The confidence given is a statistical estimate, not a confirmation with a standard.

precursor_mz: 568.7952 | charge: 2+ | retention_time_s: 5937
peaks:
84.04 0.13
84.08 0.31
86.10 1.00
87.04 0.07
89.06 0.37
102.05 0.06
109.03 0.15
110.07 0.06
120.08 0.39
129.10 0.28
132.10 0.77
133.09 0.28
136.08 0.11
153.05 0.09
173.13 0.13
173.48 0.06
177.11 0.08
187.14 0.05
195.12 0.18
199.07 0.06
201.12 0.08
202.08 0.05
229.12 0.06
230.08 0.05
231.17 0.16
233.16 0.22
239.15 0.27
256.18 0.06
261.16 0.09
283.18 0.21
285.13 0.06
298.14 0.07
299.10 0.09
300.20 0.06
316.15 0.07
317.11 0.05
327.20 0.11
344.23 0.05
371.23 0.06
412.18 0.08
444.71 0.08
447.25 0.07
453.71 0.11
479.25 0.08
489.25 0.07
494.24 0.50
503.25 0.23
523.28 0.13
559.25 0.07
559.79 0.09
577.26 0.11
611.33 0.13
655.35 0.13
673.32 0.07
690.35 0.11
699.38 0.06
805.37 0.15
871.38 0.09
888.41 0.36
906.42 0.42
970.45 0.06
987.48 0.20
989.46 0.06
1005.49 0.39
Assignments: y1 +L at 132.10; y2 +V at 231.17; y4 +DT at 447.25; b2 +FL at 261.16; b5 +DNS at 577.26; b6 +L at 690.35; b7 +D at 805.37; b8 +T at 906.42; b9 +V at 1005.49; b5-H2O at 559.25; b6-NH3 at 673.32; b8-H2O at 888.41; b9-H2O at 987.48; a2 at 233.16; precursor-H2O 2+ at 559.79; internal-SL-CO at 173.13; internal-SL at 201.12; internal-NS at 202.08; internal-LD at 229.12; internal-DN at 230.08; internal-SLD-H2O at 298.14; internal-DNS-H2O at 299.10; internal-SLD at 316.15; internal-DNS at 317.11; imm. L/I at 86.10; imm. F at 120.08
Proposed peptide: FLDNSLDTVL, probability 99%
Modifications: none | Chemical formula: C51H81N11O18 | Precursor error: -0.2 ppm | Intensity explained: 52% | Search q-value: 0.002 | Protein match: Spartin (SPART, Q8N0X7) | Position in protein: 253-262 | Species: Homo sapiens

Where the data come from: Taxon: Homo sapiens. Recorded for this sample: run type: fraction series; strain: SK-N-MC expressing HLA-A*02:01; material: cells; health: Ewing sarcoma; treatment: interferon gamma; dose: 100 IU/mL; time: 24 h; extract: HLA class I peptides (bb7.2 immunoprecipitation); fraction: 9. Measurement was carried out with no protease digestion. Instrument: Orbitrap Fusion; fragmentation: HCD.